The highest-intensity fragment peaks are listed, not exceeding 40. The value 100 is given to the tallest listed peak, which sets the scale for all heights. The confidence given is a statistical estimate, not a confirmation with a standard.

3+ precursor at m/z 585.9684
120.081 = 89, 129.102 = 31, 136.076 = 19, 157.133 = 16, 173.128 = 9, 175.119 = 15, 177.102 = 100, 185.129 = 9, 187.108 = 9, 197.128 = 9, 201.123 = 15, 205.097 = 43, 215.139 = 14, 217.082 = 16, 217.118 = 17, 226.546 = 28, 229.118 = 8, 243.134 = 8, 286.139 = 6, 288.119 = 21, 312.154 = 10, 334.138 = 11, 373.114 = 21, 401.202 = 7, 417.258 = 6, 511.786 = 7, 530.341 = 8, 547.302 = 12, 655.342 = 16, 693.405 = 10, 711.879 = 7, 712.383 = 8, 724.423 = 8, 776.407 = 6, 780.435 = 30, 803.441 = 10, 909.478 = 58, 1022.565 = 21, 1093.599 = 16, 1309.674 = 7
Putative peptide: GFELSEAIESYLNKR - high
PTMs: none
Formula: C78H122N20O26
Mass error: -0.3 ppm
Explained intensity: 79%
Bonds covered: 11 of 14
Source protein: Ribosome-associated protein Y (PSrp-1) (Ferpe_0644, H9UB80)
Fragment assignments: 120.081 Imm-F, 136.076 Imm-Y, 157.133 internal AI-CO, 173.128 internal LS-CO, 175.119 y1, 177.102 a2, 185.129 internal AI, 201.123 internal LS, 205.097 b2, 215.139 internal EL-CO, 217.082 internal SE, 243.134 internal EL, 288.119 internal SEA, 334.138 b3, 401.202 internal LSEA, 417.258 y3, 511.786 y8++, 530.341 y4, 547.302 y9++, 655.342 y11++, 693.405 y5, 711.879 y12++, 712.383 y12++ iso1, 776.407 y13++, 780.435 y6, 909.478 y7, 1022.565 y8, 1093.599 y9, 1309.674 y11

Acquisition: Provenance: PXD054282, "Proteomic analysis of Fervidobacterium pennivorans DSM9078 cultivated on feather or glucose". The analysed material came from Fervidobacterium pennivorans DSM 9078. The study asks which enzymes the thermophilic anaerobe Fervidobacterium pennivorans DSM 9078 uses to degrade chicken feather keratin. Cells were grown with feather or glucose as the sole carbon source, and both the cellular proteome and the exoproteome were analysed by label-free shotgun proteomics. Recorded for this sample: strain: DSM 9078; genome: CP003260. Proteolytic enzyme: trypsin. Instrument used: Orbitrap Exploris 480.